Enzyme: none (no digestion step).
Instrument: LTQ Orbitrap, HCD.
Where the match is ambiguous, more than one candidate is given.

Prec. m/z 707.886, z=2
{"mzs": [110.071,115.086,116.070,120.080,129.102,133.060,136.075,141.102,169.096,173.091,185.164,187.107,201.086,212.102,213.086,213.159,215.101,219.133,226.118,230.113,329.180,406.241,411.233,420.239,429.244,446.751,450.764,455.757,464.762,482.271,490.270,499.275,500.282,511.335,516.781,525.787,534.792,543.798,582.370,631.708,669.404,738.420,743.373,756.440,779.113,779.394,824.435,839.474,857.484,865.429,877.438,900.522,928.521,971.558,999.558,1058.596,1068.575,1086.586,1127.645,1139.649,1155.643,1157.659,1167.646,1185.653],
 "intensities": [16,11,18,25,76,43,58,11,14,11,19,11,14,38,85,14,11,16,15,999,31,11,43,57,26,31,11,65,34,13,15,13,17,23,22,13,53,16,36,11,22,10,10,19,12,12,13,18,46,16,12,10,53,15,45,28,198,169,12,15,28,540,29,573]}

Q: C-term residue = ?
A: Asparagine [N].

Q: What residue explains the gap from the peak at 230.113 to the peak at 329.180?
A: The two peaks differ by 99.067; this matches valine (V), residue mass 99.068.

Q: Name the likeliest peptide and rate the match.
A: AGRLLASSTAASVPN
Match probability: 99%

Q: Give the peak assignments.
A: y1 at 133.060; y2 at 230.113; y3 at 329.180; b5 at 511.335; b6 at 582.370; b7 at 669.404; b8 at 756.440; b9 at 857.484; b9^2+ at 429.244; b10 at 928.521; b10^2+ at 464.762; b11 at 999.558; b11^2+ at 500.282; b12 at 1086.586; b12^2+ at 543.798; b13 at 1185.653; y2-18 at 212.102; y2-17 at 213.086; b8-18 at 738.420; b9-18 at 839.474; b9-18^2+ at 420.239; b10-18^2+ at 455.757; b12-18 at 1068.575; b12-18^2+ at 534.792; b13-18 at 1167.646; a10 at 900.522; a11 at 971.558; a12 at 1058.596; a13 at 1157.659; internal SV-18 at 169.096; internal TA at 173.091; internal SV at 187.107